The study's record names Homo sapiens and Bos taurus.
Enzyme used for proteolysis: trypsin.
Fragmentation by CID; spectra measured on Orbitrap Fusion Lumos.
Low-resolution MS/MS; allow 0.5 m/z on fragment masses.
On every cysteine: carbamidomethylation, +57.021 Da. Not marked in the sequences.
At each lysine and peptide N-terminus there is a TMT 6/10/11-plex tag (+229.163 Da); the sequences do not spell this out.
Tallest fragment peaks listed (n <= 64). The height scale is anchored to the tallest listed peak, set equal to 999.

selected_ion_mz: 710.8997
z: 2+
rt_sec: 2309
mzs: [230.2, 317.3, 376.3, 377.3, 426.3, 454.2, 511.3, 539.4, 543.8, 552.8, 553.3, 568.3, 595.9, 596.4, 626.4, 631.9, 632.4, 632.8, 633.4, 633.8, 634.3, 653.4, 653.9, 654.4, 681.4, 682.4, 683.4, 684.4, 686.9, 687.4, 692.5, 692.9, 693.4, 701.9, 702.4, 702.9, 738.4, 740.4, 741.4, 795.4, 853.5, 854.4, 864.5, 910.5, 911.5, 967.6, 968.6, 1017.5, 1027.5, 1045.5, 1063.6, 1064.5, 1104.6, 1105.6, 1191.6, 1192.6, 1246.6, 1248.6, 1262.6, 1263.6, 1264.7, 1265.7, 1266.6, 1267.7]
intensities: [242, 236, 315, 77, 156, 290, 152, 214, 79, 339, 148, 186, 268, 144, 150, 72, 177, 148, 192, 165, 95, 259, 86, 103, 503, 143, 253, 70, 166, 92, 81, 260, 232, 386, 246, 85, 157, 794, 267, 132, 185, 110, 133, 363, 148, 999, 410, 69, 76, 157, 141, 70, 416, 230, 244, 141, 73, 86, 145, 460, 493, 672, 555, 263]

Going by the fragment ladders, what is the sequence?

Precursor m/z 710.8997 at 2+ works out to 1419.785 Da neutral mass.

Take water plus a proton (19.018) as the start and read the y series from the C-terminus:
y1 376.3: +357.3 = K(+229.16)
y2 539.4: +163.1 = Y
y3 626.4: +87.0 = S
y4 683.4: +57.0 = G
y5 740.4: +57.0 = G
y6 853.5: +113.1 = L/I
y7 910.5: +57.0 = G
y8 967.6: +57.1 = G
y9 1104.6: +137.0 = H
Delta (MH+ - last y): 316.2 = S with the terminal +229.16

b series from the N-terminal end, starting value H+ (1.007):
b1 317.3: +316.3 = S with the terminal +229.16
b2 454.2: +136.9 = H
b3 511.3: +57.1 = G
b4 568.3: +57.0 = G
b5 681.4: +113.1 = L/I
b6 738.4: +57.0 = G
b7 795.4: +57.0 = G
b9 1045.5: +250.1 = a gap that could be H + L/I, or S + Y
Between the last b ion and the whole peptide (MH+ - H2O): 357.3 = K(+229.16)

Match: SHGGLGGSYK, calculated mass 1419.788 Da. The mass differences alone cannot distinguish L from I.

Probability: 0.99
Fragment annotation:
376.3: y1
539.4: y2
626.4: y3
683.4: y4
740.4: y5
853.5: y6
910.5: y7
967.6: y8
1104.6: y9
552.8: y9^2
317.3: b1
454.2: b2
511.3: b3
568.3: b4
681.4: b5
738.4: b6
795.4: b7
1045.5: b9
543.8: y9-H2O^2
864.5: b8-H2O
1027.5: b9-H2O
426.3: a2
653.4: a5
1017.5: a9
701.9: p-H2O^2
377.3: y1 iso1
682.4: b5 iso1
684.4: y4 iso1
741.4: y5 iso1
854.4: y6 iso1
911.5: y7 iso1
968.6: y8 iso1
1105.6: y9 iso1